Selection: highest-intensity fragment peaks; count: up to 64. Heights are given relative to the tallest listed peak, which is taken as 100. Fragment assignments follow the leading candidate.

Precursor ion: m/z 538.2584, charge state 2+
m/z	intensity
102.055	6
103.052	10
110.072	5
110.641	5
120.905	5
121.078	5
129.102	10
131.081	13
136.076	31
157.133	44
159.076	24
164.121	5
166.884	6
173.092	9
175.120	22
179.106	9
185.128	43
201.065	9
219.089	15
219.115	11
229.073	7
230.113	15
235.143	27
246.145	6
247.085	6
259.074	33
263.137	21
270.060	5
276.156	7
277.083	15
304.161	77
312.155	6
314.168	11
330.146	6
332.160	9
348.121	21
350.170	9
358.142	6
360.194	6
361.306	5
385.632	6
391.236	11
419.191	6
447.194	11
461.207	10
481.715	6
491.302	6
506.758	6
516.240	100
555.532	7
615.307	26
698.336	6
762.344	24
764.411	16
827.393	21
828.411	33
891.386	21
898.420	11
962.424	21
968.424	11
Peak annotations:
| m/z | ion |
|---|---|
| 175.120 | y1 |
| 304.161 | y2 |
| 419.191 | y3 |
| 516.240 | y4 |
| 615.307 | y5 |
| 762.344 | y6 |
| 891.386 | y7 |
| 962.424 | y8 |
| 481.715 | y8²⁺ |
| 185.128 | b2 |
| 314.168 | b3 |
| 461.207 | b4 |
| 827.393 | y7-CH4SO |
| 898.420 | y8-CH4SO |
| 157.133 | a2 |
| 259.074 | int. EM(ox)-H2O |
| 277.083 | int. EM(ox) |
| 312.155 | int. VPD |
| 348.121 | int. AEM(ox) |
| 102.055 | Imm-E |
Peptide candidates:
  IAEM(ox)VPDER (confident, 99%)
Elemental formula: C44H74N12O17S
Monoisotopic mass: 1074.5016 Da
Mass error: +0.6 ppm
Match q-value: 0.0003

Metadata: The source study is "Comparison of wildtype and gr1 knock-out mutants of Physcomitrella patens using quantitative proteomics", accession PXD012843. The material is from Physcomitrium patens. Sample details: material: protonema; treatment: high light; time: 1 h; mixed genotypes: wild type background (plastid roGFP2 sensor line) and gr1 knockout. The digesting enzyme was trypsin. The peptide ions were fragmented by HCD; the mass spectrometer was Q Exactive.